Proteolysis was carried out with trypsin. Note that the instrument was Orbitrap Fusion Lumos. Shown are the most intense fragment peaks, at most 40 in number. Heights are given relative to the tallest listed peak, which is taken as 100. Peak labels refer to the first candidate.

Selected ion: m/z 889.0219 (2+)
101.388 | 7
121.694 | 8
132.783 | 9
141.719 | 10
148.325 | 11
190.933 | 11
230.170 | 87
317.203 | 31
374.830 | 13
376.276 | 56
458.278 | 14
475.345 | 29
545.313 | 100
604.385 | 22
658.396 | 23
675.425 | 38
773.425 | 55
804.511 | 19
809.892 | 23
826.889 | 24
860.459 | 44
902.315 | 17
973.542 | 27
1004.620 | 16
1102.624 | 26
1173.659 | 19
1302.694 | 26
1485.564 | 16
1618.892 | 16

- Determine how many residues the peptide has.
  It has 12 residues.

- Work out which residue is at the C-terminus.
  K = lysine.

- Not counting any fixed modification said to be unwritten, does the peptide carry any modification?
  Yes, it is modified: a TMT 6/10/11-plex tag on the N-terminus and a TMT 6/10/11-plex tag on K12.

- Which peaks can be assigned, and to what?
  y1 +K(+229.16)	376.276
y2 +V	475.345
y3 +E	604.385
y5 +IS	804.511
y7 +SI	1004.620
b1 +(+229.16)-S	317.203
b3 +LD	545.313
b4 +L	658.396
b5 +D	773.425
b6 +S	860.459
b7 +I	973.542
b9 +IS	1173.659
b10 +E	1302.694
y8-NH3	1102.624
intact tag	230.170

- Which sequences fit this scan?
  (+229.16)-SLDLDSIISEVK(+229.16) (0.99)

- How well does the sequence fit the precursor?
  The m/z calculates to 889.0216, so the error is +0.3 ppm.